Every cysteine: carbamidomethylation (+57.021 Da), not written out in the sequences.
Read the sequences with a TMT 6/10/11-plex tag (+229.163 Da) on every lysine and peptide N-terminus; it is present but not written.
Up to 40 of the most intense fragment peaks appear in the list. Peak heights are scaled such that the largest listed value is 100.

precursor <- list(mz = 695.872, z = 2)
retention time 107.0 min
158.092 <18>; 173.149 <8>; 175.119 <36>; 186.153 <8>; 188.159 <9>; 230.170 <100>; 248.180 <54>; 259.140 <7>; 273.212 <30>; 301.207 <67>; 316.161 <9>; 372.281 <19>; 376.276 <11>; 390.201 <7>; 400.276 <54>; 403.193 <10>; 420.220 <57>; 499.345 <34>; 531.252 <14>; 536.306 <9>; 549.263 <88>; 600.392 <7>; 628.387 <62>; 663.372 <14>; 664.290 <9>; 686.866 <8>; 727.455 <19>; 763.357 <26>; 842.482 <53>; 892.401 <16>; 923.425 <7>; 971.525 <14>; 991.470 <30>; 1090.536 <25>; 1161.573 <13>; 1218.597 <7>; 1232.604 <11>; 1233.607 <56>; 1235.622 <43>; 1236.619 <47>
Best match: AVVEVDESGTR
Est. probability: 0.99
Formula: C55[13C]4H100N15[15N]O22
Calculated monoisotopic mass: 1389.7303 Da
Matched intensity: 73%
Backbone bonds with an ion: 8 of 10
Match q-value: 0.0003
Source protein: Plasma serine protease inhibitor (SERPINA5, P05154)
Protein positions: 351-361
Species: Homo sapiens
Explained peaks:
* 175.12 = y1
* 420.22 = y4
* 549.26 = y5
* 664.29 = y6
* 763.36 = y7
* 892.40 = y8
* 991.47 = y9
* 1090.54 = y10
* 301.21 = b1
* 400.28 = b2
* 499.35 = b3
* 628.39 = b4
* 727.46 = b5
* 842.48 = b6
* 971.53 = b7
* 158.09 = y1-NH3
* 259.14 = y2-NH3
* 316.16 = y3-NH3
* 403.19 = y4-NH3
* 531.25 = y5-H2O
* 273.21 = a1
* 372.28 = a2
* 600.39 = a4
* 686.87 = parent-H2O^2
* 230.17 = cleaved tag

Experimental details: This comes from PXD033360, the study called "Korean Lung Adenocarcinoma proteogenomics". This one is from Homo sapiens. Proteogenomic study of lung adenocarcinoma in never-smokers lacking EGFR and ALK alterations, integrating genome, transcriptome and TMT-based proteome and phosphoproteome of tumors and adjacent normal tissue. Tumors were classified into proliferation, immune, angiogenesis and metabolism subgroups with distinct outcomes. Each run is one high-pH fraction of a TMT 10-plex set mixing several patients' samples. The sample: material: lung tissue; clinical group: never-smoker lung adenocarcinoma without EGFR or ALK alteration; extract: tryptic peptides, high-pH reversed-phase fraction, global proteome; fraction: 15. The proteins underwent trypsin digestion. Mass spectrometer: Q Exactive. Fragmentation method: HCD.